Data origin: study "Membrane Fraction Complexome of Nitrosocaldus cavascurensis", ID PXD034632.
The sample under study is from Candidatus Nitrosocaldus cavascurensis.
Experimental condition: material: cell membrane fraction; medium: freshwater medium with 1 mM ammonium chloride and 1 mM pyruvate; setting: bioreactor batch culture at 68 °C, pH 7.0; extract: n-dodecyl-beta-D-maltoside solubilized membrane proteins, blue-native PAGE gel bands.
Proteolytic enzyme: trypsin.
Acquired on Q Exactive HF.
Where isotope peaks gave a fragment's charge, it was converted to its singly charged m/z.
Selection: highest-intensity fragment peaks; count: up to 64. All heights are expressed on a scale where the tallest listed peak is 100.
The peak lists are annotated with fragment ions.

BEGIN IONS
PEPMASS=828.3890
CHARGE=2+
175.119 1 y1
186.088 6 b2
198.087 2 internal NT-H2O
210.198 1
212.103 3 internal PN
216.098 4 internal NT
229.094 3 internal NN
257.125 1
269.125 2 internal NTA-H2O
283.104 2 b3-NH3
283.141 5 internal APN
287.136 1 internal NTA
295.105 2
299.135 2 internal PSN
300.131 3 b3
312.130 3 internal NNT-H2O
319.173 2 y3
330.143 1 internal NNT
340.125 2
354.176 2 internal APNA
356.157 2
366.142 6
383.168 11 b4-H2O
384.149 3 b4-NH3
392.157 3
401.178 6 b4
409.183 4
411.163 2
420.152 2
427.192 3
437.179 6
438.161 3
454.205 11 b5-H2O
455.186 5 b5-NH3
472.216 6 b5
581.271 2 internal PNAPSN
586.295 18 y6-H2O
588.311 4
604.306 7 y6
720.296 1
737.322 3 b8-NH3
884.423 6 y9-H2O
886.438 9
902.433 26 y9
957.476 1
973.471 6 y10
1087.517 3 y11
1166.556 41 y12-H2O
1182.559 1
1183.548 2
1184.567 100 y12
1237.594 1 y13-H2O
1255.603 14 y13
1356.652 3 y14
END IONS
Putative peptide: ANNTAPNAPSNP[+15.9949]ATGSR, 55%; or ANNTAPNAP[+15.9949]SNPATGSR, 15%
Same sequence; the site is what is uncertain.
Measured neutral mass: 1654.763 Da